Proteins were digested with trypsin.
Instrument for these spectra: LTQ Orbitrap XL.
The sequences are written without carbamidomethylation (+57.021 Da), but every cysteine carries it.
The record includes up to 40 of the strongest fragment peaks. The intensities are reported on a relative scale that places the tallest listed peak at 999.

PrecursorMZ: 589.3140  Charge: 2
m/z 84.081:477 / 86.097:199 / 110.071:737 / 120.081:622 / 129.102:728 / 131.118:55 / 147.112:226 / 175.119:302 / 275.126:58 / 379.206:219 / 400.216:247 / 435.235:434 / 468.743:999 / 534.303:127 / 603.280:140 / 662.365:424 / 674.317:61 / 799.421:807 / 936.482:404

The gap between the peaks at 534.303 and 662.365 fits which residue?
A gap of 128.062 fits glutamine (Q), residue mass 128.059.

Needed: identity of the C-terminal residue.
It is arginine (R).

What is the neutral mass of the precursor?
1176.613 Da, i.e. (m/z − 1.00728) × 2.

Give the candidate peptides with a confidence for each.
LQHHQVPYR
Confidence in the match: 0.99

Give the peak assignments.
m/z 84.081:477 ? / 86.097:199 imm L/I / 110.071:737 imm H / 120.081:622 ? / 129.102:728 ? / 131.118:55 ? / 147.112:226 ? / 175.119:302 y1 / 275.126:58 int HH / 379.206:219 b3 / 400.216:247 y6++ / 435.235:434 y3 / 468.743:999 y7++ / 534.303:127 y4 / 603.280:140 ? / 662.365:424 y5 / 674.317:61 ? / 799.421:807 y6 / 936.482:404 y7

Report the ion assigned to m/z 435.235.
The m/z 435.235 peak is y3, meaning the last 3 residues (PYR), charge 1+.